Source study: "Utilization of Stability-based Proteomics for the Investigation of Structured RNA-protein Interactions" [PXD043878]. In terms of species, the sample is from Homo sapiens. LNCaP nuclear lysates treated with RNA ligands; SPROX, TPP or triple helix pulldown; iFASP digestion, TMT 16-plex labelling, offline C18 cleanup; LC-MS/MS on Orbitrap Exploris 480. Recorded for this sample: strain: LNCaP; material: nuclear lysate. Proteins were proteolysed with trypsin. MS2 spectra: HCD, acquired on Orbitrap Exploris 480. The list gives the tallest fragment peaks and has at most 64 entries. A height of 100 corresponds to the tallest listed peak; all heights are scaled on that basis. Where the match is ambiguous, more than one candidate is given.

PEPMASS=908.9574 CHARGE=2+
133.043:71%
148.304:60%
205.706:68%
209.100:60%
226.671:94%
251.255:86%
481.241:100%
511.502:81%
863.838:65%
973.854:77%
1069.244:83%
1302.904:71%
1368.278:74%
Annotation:
* 481.241 = b4
Proposed peptide: (pyro)-QLQQLQEGTLQEYQK
Chance of being right: 60%
Next best: anything else 40%
Precursor neutral mass: 1815.900 Da